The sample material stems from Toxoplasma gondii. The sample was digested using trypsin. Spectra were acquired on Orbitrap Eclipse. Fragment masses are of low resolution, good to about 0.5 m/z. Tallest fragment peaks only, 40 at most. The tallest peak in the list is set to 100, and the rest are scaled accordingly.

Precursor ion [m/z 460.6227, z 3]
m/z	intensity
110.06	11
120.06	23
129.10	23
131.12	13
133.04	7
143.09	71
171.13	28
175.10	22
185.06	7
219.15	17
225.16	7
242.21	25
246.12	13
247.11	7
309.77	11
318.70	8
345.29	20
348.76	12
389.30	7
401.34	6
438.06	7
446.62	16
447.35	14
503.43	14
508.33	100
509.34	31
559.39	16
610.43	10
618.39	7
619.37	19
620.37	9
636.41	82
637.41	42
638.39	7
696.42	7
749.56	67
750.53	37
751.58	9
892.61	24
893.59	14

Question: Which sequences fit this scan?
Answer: VFKIPVHSALLR (confident)

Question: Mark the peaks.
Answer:
| m/z | ion |
|---|---|
| 110.06 | H immonium |
| 120.06 | F immonium |
| 175.10 | y1 |
| 219.15 | a2 |
| 348.76 | y6^2+ |
| 389.30 | y7-H2O^2+ |
| 401.34 | y3 |
| 446.62 | y8^2+ or b8-NH3^2+ |
| 503.43 | y9^2+ |
| 559.39 | y5 |
| 696.42 | y6 |
| 892.61 | y8 |
| 893.59 | y8 iso1 |

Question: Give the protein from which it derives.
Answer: GYF domain-containing protein (TGME49_311880, A0A125YI95), residues 237 to 248.

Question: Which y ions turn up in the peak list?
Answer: y1, y3, y5, y6, y8 and y9.